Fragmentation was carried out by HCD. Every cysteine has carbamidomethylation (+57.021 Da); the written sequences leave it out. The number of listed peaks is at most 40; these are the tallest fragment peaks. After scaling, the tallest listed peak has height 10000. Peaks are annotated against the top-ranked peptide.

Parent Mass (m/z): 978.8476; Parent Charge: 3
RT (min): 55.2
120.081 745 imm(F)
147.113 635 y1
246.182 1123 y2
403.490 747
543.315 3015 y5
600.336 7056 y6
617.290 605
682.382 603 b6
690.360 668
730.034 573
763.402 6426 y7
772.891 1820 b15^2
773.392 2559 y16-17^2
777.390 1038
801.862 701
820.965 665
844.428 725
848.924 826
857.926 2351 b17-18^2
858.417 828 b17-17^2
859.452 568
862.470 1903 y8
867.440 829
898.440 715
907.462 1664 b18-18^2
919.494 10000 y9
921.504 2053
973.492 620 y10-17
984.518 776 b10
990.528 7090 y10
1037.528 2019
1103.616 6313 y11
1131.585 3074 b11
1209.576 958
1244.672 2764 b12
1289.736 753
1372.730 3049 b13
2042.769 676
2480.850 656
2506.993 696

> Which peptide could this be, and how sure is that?
LLSRPDGSASFLQGDTSVLAGVYGPAEVK
P(correct): 99%

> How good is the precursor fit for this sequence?
theoretical_mz=978.8451; error=+2.6 ppm.

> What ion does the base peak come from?
The peak at m/z 919.494 belongs to y9, i.e. the last 9 residues (GVYGPAEVK), charge 1+.